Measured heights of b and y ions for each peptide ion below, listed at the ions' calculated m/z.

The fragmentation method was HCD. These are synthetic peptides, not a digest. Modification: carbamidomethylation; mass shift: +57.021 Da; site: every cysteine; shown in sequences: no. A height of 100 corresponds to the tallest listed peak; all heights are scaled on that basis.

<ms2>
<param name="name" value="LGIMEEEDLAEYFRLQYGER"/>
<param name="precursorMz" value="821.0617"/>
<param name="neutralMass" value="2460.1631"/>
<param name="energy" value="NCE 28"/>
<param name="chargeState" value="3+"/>
<mz>171.113 175.119 284.197 415.237 524.246 616.315 680.836 716.354 772.896 830.410 894.931 959.453 1023.974 1089.494 1174.547</mz>
<y>8 10 25 7 5 6 7 10 15 23 30 68 82 100 23</y>
<annotation>"b(2)" "y(1)" "b(3)" "b(4)" "y(4)" "y(9)++" "y(10)++" "y(11)++" "y(12)++" "y(13)++" "y(14)++" "y(15)++" "y(16)++" "y(17)++" "y(19)++"</annotation>
</ms2>

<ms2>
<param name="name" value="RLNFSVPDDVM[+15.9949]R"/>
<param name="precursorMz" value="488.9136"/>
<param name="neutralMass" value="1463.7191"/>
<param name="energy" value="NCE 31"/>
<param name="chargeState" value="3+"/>
<mz>175.119 266.156 270.192 309.672 322.154 374.668 384.235 421.223 424.203 531.304 536.250 618.336 651.277 717.404 748.329 847.398 1044.511</mz>
<y>7 1 3 5 2 100 25 10 1 24 19 71 31 48 71 1 1</y>
<annotation>"y(1)" "b(4)++" "b(2)" "b(5)++" "y(2)" "y(6)++" "b(3)" "y(3)" "y(7)++" "b(4)" "y(4)" "b(5)" "y(5)" "b(6)" "y(6)" "y(7)" "b(9)"</annotation>
</ms2>

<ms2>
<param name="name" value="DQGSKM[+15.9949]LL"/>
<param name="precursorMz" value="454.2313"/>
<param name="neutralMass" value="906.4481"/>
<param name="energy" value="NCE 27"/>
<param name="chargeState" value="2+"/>
<mz>132.102 244.093 245.186 301.114 332.142 332.689 388.146 388.684 392.221 396.718 516.241 520.316 607.348 663.277 664.370 776.361</mz>
<y>30 64 11 7 7 1 3 9 7 4 9 7 9 27 100 29</y>
<annotation>"y(1)" "b(2)" "y(2)" "b(3)" "b(6)++" "y(6)++" "b(4)" "b(7)++" "y(3)" "y(7)++" "b(5)" "y(4)" "y(5)" "b(6)" "y(6)" "b(7)"</annotation>
</ms2>

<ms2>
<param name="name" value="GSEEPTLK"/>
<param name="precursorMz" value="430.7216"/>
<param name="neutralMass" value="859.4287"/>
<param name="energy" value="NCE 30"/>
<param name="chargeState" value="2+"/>
<mz>145.061 147.113 229.652 260.197 274.103 361.245 402.211 403.146 458.297 587.340 716.383</mz>
<y>31 31 14 32 5 13 1 2 100 27 25</y>
<annotation>"b(2)" "y(1)" "y(4)++" "y(2)" "b(3)" "y(3)" "y(7)++" "b(4)" "y(4)" "y(5)" "y(6)"</annotation>
</ms2>

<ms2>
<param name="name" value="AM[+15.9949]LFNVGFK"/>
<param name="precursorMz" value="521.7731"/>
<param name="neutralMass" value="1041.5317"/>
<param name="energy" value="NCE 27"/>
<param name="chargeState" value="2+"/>
<mz>147.113 219.080 294.181 332.164 351.203 356.195 412.737 450.271 479.232 486.255 564.314 593.275 692.344 711.382 749.365 824.466 896.433 971.502</mz>
<y>5 52 4 11 12 1 1 5 1 18 14 1 1 45 1 100 1 1</y>
<annotation>"y(1)" "b(2)" "y(2)" "b(3)" "y(3)" "y(6)++" "y(7)++" "y(4)" "b(4)" "y(8)++" "y(5)" "b(5)" "b(6)" "y(6)" "b(7)" "y(7)" "b(8)" "y(8)"</annotation>
</ms2>

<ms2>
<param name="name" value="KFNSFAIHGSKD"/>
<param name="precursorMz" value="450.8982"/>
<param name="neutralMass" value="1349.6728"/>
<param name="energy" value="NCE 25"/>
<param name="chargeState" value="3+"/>
<mz>134.045 262.140 272.130 276.171 312.661 328.672 348.179 364.190 404.721 406.193 437.725 473.251 477.246 481.241 501.761 538.262 543.252 545.277 609.325 611.796 624.314 656.336 695.351 727.373 808.435 874.442 961.474</mz>
<y>21 3 77 6 3 15 4 5 1 60 4 30 8 15 4 56 58 14 24 100 9 9 36 12 28 6 10</y>
<annotation>"y(1)" "y(2)" "y(5)++" "b(2)" "b(5)++" "y(6)++" "b(6)++" "y(7)++" "b(7)++" "y(4)" "y(8)++" "b(8)++" "b(4)" "y(9)++" "b(9)++" "y(10)++" "y(5)" "b(10)++" "b(11)++" "y(11)++" "b(5)" "y(6)" "b(6)" "y(7)" "b(7)" "y(8)" "y(9)"</annotation>
</ms2>

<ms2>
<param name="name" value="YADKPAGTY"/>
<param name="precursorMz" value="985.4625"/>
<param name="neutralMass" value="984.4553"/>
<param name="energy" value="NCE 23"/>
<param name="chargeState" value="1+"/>
<mz>350.135 478.230 508.240 575.282 636.335 646.320 703.341 751.362 804.389 822.399</mz>
<y>21 41 100 6 24 23 16 17 48 5</y>
<annotation>"b(3)" "b(4)" "y(5)" "b(5)" "y(6)" "b(6)" "b(7)" "y(7)" "b(8)" "y(8)"</annotation>
</ms2>

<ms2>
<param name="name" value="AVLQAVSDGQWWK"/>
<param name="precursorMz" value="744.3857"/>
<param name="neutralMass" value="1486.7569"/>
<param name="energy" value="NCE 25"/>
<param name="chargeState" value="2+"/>
<mz>147.113 171.113 284.197 333.192 412.255 453.709 483.293 503.243 519.271 538.762 582.361 602.791 647.330 659.333 669.393 704.352 708.867 784.420 819.378 841.441 906.410 969.500 1005.479 1076.516 1155.579 1204.575 1317.659 1341.659</mz>
<y>15 44 28 23 30 1 45 1 18 1 23 17 3 34 4 22 1 2 21 1 100 4 68 83 4 24 10 2</y>
<annotation>"y(1)" "b(2)" "b(3)" "y(2)" "b(4)" "y(7)++" "b(5)" "y(8)++" "y(3)" "y(9)++" "b(6)" "y(10)++" "y(4)" "y(11)++" "b(7)" "y(5)" "y(12)++" "b(8)" "y(6)" "b(9)" "y(7)" "b(10)" "y(8)" "y(9)" "b(11)" "y(10)" "y(11)" "b(12)"</annotation>
</ms2>

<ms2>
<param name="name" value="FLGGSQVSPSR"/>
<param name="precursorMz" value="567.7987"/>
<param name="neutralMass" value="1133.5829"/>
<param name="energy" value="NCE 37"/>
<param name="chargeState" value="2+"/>
<mz>175.119 261.160 359.204 446.236 545.304 673.363 817.416 874.438 987.522</mz>
<y>37 19 7 25 21 5 9 100 6</y>
<annotation>"y(1)" "b(2)" "y(3)" "y(4)" "y(5)" "y(6)" "y(8)" "y(9)" "y(10)"</annotation>
</ms2>